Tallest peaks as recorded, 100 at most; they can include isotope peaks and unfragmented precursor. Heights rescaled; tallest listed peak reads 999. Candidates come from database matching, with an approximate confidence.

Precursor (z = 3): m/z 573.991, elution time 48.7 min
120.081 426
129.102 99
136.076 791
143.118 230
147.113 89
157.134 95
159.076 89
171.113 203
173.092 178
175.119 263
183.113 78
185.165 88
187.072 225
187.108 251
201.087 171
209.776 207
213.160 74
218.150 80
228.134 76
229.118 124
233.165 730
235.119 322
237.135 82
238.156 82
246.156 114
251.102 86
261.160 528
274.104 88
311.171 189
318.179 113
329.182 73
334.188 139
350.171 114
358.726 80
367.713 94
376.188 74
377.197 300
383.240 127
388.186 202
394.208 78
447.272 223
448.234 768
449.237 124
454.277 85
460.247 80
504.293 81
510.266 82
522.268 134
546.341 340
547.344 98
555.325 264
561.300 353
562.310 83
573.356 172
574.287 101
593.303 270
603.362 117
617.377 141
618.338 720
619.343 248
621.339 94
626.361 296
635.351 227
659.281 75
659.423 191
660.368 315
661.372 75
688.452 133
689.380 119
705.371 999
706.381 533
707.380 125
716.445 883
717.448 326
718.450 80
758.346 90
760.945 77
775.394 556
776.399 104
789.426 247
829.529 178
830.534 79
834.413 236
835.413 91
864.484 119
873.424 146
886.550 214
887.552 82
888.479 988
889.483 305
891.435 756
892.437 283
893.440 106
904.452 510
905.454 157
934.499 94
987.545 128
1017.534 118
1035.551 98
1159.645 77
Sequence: PHVLVLGLGESGLAMAR [0.99]
Calculated monoisotopic mass: 1718.9502 Da
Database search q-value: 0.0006
Order not fixed by the main ion series: P1-H2
Annotation:
175.12: y1
228.13: int. GLG
235.12: b2
246.16: y2
274.10: int. GES
329.18: int. SGLA
334.19: b3
358.73: b7 2+
377.20: y3
447.27: b4
448.23: y4
449.24: y4 iso1
522.27: y11-H2O 2+
546.34: b5
547.34: b5 iso1
618.34: y6
619.34: y6 iso1
659.42: b6
688.45: a7
705.37: y7
716.45: b7
717.45: b7 iso1
718.45: b7 iso2
829.53: b8
830.53: b8 iso1
834.41: y8
835.41: y8 iso1
873.42: y9-H2O
886.55: b9
887.55: b9 iso1
891.44: y9
892.44: y9 iso1
893.44: y9 iso2
1159.65: b12

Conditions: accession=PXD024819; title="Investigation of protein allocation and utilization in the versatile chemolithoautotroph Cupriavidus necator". organism=Cupriavidus necator H16. Sample conditions: strain: H16 (DSM 428); genome: GCA_000009285.2; material: whole cells; setting: chemostat steady state; medium: minimal medium, ammonium limitation (fructose carbon source); dilution rate: 0.25 per hour. Cleavage enzyme: trypsin. Measured on Q Exactive HF (HCD).